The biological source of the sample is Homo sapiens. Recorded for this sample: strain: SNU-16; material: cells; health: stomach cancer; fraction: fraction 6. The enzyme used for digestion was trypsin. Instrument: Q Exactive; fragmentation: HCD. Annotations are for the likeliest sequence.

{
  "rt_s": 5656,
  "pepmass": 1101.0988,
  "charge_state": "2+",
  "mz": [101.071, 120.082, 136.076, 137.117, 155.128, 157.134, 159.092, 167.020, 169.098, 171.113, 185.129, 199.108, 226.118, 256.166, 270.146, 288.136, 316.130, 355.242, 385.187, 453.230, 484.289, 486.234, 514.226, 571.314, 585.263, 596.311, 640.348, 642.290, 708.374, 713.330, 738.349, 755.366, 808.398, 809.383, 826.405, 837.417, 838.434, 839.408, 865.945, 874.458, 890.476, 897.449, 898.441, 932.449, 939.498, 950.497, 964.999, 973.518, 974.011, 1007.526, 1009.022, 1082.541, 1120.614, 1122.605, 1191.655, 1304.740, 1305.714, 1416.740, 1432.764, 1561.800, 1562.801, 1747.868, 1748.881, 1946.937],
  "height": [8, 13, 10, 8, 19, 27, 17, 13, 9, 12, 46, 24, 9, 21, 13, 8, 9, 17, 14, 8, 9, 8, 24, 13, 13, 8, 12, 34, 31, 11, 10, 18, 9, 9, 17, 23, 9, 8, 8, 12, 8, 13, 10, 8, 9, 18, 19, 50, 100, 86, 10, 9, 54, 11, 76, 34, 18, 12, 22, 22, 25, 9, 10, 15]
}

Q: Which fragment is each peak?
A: 101.071 imm(Q) | 137.117 y1-H2O | 155.128 y1 | 157.134 a2 | 159.092 imm(W) | 169.098 int(AP) | 171.113 int(LG) | 185.129 b2 | 199.108 int(PT) | 256.166 b3 | 270.146 int(APT) | 288.136 int(TW) | 316.130 int(WE) | 355.242 y3 | 385.187 int(PTW) | 484.289 y4 | 514.226 int(PTWE) | 571.314 y5 | 640.348 b6 | 642.290 int(PTWEQ) | 708.374 y6 | 837.417 y7 | 865.945 y15-NH3 2+ | 874.458 y15 2+ | 897.449 b8 | 950.497 y8 | 964.999 y17-NH3 2+ | 973.518 y17 2+ | 974.011 y17 2+ isotope | 1007.526 y9 | 1009.022 y18 2+ | 1120.614 y10 | 1191.655 y11 | 1304.740 y12 | 1432.764 y13

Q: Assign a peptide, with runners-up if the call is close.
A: ALAPTWEQLALGLEHSETVK[+8.0142] - 0.90

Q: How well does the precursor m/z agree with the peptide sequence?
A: The error is +9.6 ppm relative to the theoretical m/z of 1101.0882.

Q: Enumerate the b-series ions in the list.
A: b2, b3, b6 and b8.

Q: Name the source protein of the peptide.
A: Thioredoxin domain-containing protein 5 (TXNDC5, Q8NBS9), residues 222 to 241.